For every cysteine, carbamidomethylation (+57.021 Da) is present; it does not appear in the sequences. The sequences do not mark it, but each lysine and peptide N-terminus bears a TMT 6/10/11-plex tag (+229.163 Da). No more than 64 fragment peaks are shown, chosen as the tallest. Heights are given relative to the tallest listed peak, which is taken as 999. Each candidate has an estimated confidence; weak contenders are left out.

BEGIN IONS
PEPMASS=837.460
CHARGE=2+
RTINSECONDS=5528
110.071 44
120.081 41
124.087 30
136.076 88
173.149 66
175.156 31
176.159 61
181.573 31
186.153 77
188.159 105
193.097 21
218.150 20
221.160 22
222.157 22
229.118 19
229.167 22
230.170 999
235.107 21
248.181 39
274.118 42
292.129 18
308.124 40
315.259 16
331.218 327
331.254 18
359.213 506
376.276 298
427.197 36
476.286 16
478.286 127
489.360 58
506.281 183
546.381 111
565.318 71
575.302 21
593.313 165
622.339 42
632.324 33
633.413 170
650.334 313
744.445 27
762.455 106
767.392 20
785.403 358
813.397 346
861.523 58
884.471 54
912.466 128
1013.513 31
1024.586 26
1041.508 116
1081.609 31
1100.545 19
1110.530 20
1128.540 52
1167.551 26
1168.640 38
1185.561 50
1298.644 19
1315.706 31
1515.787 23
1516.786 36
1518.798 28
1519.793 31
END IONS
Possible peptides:
1. EFSGYVESGLK	almost certain, 99%
PTMs: only the fixed ones
Elemental formula: C71[13C]8H122N14[15N]2O23
Theoretical neutral mass: 1672.9078 Da
Explained intensity: 87%
Backbone bonds with an ion: 10 of 10
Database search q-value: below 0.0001
Source protein: Annexin A7 (Anxa7, Q07076)
Position in protein: 373-383
Taxon: Mus musculus
Observed mass: 1672.905 Da
Assignments: 376.28 y1, 489.36 y2, 546.38 y3, 633.41 y4, 762.46 y5, 861.52 y6, 1024.59 y7, 1081.61 y8, 1168.64 y9, 1315.71 y10, 359.21 b1, 506.28 b2, 593.31 b3, 650.33 b4, 813.40 b5, 912.47 b6, 1041.51 b7, 1128.54 b8, 1185.56 b9, 1298.64 b10, 744.45 y5-H2O, 575.30 b3-H2O, 632.32 b4-H2O, 1110.53 b8-H2O, 1167.55 b9-H2O, 331.22 a1, 478.29 a2, 565.32 a3, 622.34 a4, 785.40 a5, 884.47 a6, 1013.51 a7, 1100.55 a8, 229.12 internal VE, 235.11 internal FS, 274.12 internal FSG-H2O, 292.13 internal FSG, 308.12 internal SGY, 120.08 imm(F), 136.08 imm(Y), 230.17 tag ion

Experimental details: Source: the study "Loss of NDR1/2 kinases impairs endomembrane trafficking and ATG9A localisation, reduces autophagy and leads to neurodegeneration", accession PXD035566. This sample is of Mus musculus origin. Conditions of this sample: strain: C57BL/6J background; material: hippocampus; time: postnatal day 20; extract: total proteome (phospho-enrichment flow-through), high-pH reversed-phase fraction; tmt mix: 5 control and 5 Ndr1/2 double knockout hippocampi; fraction: high-pH fraction 4. Proteolysis: trypsin. Peptides were fragmented with HCD and the spectra were recorded on Orbitrap Eclipse.